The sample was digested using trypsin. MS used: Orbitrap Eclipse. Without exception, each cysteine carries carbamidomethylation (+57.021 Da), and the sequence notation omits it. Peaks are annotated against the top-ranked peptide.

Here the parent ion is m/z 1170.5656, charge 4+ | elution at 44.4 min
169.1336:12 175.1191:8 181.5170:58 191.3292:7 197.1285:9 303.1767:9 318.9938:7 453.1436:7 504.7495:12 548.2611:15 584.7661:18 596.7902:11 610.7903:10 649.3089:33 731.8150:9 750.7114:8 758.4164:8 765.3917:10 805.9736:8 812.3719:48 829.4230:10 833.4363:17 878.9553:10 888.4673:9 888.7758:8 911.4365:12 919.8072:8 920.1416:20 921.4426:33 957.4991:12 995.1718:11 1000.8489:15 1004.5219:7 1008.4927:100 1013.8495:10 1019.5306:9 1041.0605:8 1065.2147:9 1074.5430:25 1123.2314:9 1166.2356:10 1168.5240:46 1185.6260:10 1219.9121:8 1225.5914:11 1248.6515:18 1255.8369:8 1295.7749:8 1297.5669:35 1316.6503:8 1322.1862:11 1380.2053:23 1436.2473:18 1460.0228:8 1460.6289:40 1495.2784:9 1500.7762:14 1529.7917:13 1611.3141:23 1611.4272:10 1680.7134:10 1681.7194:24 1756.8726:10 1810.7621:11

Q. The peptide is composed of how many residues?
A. Its length is 40 residues.

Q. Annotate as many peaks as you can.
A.
169.13  int. PV-CO
175.12  y1
197.13  int. PV
303.18  y2
453.14  int. YEC
504.75  y8++
548.26  y4
584.77  y9++
610.79  b11++
649.31  y5
765.39  b14++
812.37  y6
829.42  b15++
878.96  b16++
911.44  y7
919.81  b25+++
920.14  b25+++ M+1
921.44  b8
957.50  b26+++
1008.49  y8
1019.53  b28+++
1041.06  b19++
1168.52  y9
1248.65  b23++
1297.57  y10
1322.19  b24++
1460.63  y11
1529.79  b14
1680.71  y13

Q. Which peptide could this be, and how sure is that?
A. DSKPNELHPAMPVLQVKPVTADQFNLEGYYECPVYTNMQR
Assignment confidence: 99%

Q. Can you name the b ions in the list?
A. b8, b11, b14, b15, b16, b19, b23, b24, b25, b26 and b28.

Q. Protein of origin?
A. Dynein alpha chain, flagellar outer arm (ODA11, Q39610), residues 4423 to 4462; the same sequence is also encoded elsewhere (other genes: 1).